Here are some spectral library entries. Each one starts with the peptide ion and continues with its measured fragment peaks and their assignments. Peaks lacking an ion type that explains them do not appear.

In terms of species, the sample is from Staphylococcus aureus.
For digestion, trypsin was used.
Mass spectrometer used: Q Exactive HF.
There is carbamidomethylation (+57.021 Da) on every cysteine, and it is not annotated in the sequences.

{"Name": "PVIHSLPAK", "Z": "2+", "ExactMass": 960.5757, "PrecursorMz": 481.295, "mz": [70.066, 72.081, 84.081, 86.097, 110.072, 129.102, 130.086, 141.102, 147.113, 169.097, 169.134, 197.129, 200.140, 201.124, 207.088, 218.150, 223.155, 225.098, 251.150, 297.192, 310.212, 315.203, 320.172, 326.693, 338.182, 419.276, 428.287, 437.251, 447.271, 451.268, 515.319, 516.289, 534.304, 629.377, 647.386, 652.378, 765.463], "rel": [1.000, 0.364, 0.612, 0.596, 0.844, 0.532, 0.420, 0.069, 0.445, 0.083, 0.844, 0.503, 0.041, 0.062, 0.059, 0.106, 0.046, 0.196, 0.192, 0.038, 0.035, 0.449, 0.147, 0.134, 0.234, 0.040, 0.075, 0.038, 0.049, 0.039, 0.093, 0.061, 0.073, 0.054, 0.036, 0.098, 0.052], "label": ["imm(P)", "imm(V)", "imm(K-NH3)", "imm(L/I)", "imm(H)", "y1-H2O", "y1-NH3", "PA-CO internal", "y1", "PA internal", "a2", "b2", "y2-H2O", "y2-NH3", "HS-H2O internal", "y2", "IH-CO internal", "HS internal", "IH internal", "y3-H2O", "b3", "y3", "IHS-H2O internal", "y6 2+", "IHS internal", "a4", "y4", "VIHS internal", "b4", "IHSL internal", "y5", "b5-H2O", "b5", "b6-H2O", "b6", "y6", "y7"]}
Conf.: 0.99

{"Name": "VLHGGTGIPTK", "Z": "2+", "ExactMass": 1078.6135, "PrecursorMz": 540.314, "mz": [84.081, 86.097, 110.072, 129.102, 130.086, 147.113, 167.093, 171.113, 181.097, 185.165, 195.088, 199.108, 213.160, 223.156, 230.150, 248.161, 251.150, 252.109, 273.119, 308.171, 327.203, 332.208, 345.213, 350.219, 407.240, 425.233, 434.238, 464.261, 490.780, 594.336, 604.320, 622.331, 673.388, 707.420, 730.410, 735.415, 867.469], "rel": [0.236, 0.298, 0.989, 0.260, 0.236, 0.430, 0.023, 0.156, 0.029, 0.209, 0.157, 0.169, 0.030, 0.039, 0.083, 0.295, 0.115, 0.030, 0.063, 0.025, 0.149, 0.091, 1.000, 0.231, 0.037, 0.073, 0.423, 0.027, 0.038, 0.023, 0.068, 0.181, 0.056, 0.083, 0.250, 0.119, 0.058], "label": ["imm(K-NH3)", "imm(L/I)", "imm(H)", "y1-H2O", "y1-NH3", "y1", "HG-CO internal", "GI internal", "PT-H2O internal", "a2", "HG internal", "PT internal", "b2", "LH-CO internal", "y2-H2O", "y2", "LH internal", "HGG internal", "GGTG internal", "LHG internal", "y3-H2O", "b3-H2O", "y3", "b3", "b4", "y9-H2O 2+", "y9 2+", "b5", "y10 2+", "a7", "b7-H2O", "b7", "y7", "a8", "y8", "b8", "y9"]}
Conf.: 0.99

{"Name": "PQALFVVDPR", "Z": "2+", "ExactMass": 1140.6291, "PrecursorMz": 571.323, "mz": [84.045, 86.097, 101.071, 112.087, 120.081, 157.134, 158.093, 175.119, 185.128, 198.124, 200.103, 226.119, 233.165, 254.162, 255.145, 261.160, 272.172, 280.131, 297.156, 313.187, 332.197, 382.244, 410.239, 431.266, 529.314, 557.309, 732.405, 845.490, 916.526], "rel": [0.029, 0.259, 0.037, 0.014, 0.157, 0.014, 0.022, 0.206, 0.013, 0.060, 0.017, 0.234, 0.012, 0.034, 0.077, 0.014, 1.000, 0.017, 0.206, 0.019, 0.029, 0.035, 0.047, 0.011, 0.017, 0.021, 0.027, 0.016, 0.031], "label": ["imm(Q-NH3)", "imm(L/I)", "imm(Q)", "imm(R-NH3)", "imm(F)", "AL-CO internal", "y1-NH3", "y1", "AL internal", "a2", "QA internal", "b2", "LF-CO internal", "y2-H2O", "y2-NH3", "LF internal", "y2", "b3-NH3", "b3", "QAL internal", "ALF internal", "a4", "b4", "ALFV internal", "a5", "b5", "y6", "y7", "y8"]}
Conf.: 0.99

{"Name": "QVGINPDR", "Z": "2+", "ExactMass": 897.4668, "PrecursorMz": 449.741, "mz": [70.066, 72.081, 84.045, 86.097, 101.071, 112.087, 158.093, 175.119, 200.140, 210.124, 211.108, 228.134, 267.144, 268.129, 273.119, 370.172, 387.199, 440.736, 484.215, 501.242, 671.347], "rel": [0.085, 0.244, 0.083, 1.000, 0.056, 0.037, 0.033, 0.421, 0.146, 0.064, 0.057, 0.044, 0.032, 0.050, 0.036, 0.071, 0.159, 0.052, 0.050, 0.139, 0.200], "label": ["imm(P)", "imm(V)", "imm(Q-NH3)", "imm(L/I)", "a1", "imm(R-NH3)", "y1-NH3", "y1", "a2", "b2-H2O", "b2-NH3", "b2", "b3-H2O", "b3-NH3", "y2-NH3", "y3-NH3", "y3", "p-H2O 2+", "y4-NH3", "y4", "y6"]}
Conf.: 0.98